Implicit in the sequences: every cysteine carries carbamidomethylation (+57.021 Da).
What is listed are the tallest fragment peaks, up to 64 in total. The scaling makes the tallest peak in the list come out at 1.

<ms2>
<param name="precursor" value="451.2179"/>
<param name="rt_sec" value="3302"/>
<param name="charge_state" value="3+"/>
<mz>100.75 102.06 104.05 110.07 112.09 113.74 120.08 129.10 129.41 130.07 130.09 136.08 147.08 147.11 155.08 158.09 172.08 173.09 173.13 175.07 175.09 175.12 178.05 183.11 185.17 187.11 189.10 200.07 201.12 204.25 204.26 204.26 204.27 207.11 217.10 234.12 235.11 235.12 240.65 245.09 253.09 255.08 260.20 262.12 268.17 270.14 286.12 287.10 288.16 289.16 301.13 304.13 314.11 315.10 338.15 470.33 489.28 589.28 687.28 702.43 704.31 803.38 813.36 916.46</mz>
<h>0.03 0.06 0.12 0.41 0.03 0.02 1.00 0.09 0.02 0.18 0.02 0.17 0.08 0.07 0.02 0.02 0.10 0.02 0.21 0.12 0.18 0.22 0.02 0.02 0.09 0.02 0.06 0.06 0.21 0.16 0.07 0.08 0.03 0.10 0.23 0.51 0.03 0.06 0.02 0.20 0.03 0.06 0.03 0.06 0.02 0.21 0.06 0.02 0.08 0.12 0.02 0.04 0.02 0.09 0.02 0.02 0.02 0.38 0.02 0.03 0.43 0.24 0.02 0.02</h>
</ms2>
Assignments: y1 +R = 175.12, y2 +N = 289.16, y4 +HY = 589.28, y5 +D = 704.31, y6 +V = 803.38, y7 +L = 916.46, b2 +NF = 262.12, y1-NH3 = 158.09, y5-NH3 = 687.28, b2-NH3 = 245.09, a2 = 234.12, int(SS-CO) = 147.08, int(SL-CO) = 173.13, int(SS) = 175.07, int(SL-H2O) = 183.11, int(SL) = 201.12, int(FS-CO) = 207.11, int(FS-H2O) = 217.10, int(FS) = 235.11, int(DH) = 253.09, int(SSL-H2O) = 270.14, int(SSL) = 288.16, int(HY) = 301.13, Imm-H = 110.07, Imm-R-NH3 = 112.09, Imm-F = 120.08, Imm-Y = 136.08
Match: NFSSLVDHYNR
P(correct): 0.99
Modified residues: none | Molecular formula: C59H86N18O19 | Monoisotopic mass: 1350.6317 Da | Share of listed intensity explained: 71% | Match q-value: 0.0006 | Neutral mass: 1350.632 Da | Residues whose order the peaks leave open: N1-F2, H8-Y9

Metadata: Protein cleavage by trypsin. Instrument used: Q Exactive.